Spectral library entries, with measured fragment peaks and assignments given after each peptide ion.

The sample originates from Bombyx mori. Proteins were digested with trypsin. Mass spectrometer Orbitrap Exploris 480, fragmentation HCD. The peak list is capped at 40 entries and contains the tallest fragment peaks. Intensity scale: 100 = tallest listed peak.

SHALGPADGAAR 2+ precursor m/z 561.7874
(120.081,50%)
(129.103,12%)
(136.076,7%)
(147.113,8%)
(166.062,8%)
(167.093,6%)
(175.119,22%) y1
(195.089,5%)
(197.104,16%) a2
(204.135,5%)
(205.098,5%)
(208.072,15%)
(209.105,6%) int HA
(222.125,6%)
(225.099,100%) b2
(226.099,7%)
(272.173,6%)
(278.124,7%) b3-H2O
(280.111,6%)
(296.136,67%) b3
(328.163,5%)
(329.174,5%) y7++
(345.189,10%)
(374.216,33%) y4
(409.220,9%) b4
(462.259,6%)
(466.243,6%) b5
(518.274,6%) y11++
(535.264,8%)
(543.290,8%)
(544.275,5%)
(616.307,51%)
(617.309,60%)
(657.335,23%) y7
(714.355,58%) y8
(801.389,5%)
(802.391,12%)
(815.445,6%)
(827.439,50%) y9
(898.477,71%) y10
Match confidence: firm